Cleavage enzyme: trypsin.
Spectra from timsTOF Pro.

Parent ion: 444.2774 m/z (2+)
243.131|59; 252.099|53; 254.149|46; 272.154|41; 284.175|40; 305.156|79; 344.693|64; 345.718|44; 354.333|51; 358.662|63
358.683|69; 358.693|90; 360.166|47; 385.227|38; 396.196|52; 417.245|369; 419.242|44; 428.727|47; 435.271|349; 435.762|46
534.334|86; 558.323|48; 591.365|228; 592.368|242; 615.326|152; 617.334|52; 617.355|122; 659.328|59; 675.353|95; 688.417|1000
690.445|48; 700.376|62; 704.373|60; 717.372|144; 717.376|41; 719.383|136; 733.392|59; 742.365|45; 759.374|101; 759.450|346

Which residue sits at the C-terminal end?
That is arginine (R).

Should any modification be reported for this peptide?
Negative.

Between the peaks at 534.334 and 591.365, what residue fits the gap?
For a gap of 57.031, the match is glycine (G), with residue mass 57.021.

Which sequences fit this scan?
KAPGVIFR
P(correct): 99%

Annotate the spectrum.
435.271 is y3, 534.334 is y4, 591.365 is y5, 688.417 is y6, 759.450 is y7, 305.156 is y2-NH3, 435.762 is p-NH3++, 254.149 is internal-PGV

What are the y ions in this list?
y3, y4, y5, y6 and y7.